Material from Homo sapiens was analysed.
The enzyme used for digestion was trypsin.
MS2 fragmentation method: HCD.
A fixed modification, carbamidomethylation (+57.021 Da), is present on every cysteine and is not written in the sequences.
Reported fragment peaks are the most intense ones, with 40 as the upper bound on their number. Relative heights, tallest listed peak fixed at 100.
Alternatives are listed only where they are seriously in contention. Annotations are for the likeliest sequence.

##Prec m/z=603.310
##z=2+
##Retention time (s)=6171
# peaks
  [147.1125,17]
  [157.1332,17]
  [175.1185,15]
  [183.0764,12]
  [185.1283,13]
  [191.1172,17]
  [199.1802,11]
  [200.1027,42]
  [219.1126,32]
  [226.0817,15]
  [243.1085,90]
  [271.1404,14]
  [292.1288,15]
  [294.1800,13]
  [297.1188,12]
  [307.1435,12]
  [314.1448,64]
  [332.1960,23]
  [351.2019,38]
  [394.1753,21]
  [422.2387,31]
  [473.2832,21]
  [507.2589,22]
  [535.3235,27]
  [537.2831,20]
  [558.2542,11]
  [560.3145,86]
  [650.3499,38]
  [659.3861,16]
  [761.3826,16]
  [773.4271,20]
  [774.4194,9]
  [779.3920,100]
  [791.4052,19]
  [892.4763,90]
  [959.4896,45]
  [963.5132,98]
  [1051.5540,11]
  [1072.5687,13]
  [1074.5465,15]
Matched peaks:
mz,ion
147.1125,y1
294.1800,y2
351.2019,y3
422.2387,y4
535.3235,y5
650.3499,y6
779.3920,y7
892.4763,y8
963.5132,y9
243.1085,b2
314.1448,b3
761.3826,y7-H2O
1074.5465,y10-NH3
537.2831,y10-H2O²⁺
226.0817,b2-NH3
297.1188,b3-NH3
157.1332,internal AL-CO
185.1283,internal AL
200.1027,internal QA
Peptide candidates:
* (carb)-AQALEDLAGFK - 0.50
* (carb)-AQAIEDLAGFK - 0.50
These differ only by I and L, which have the same mass.
Neutral mass: 1204.605 Da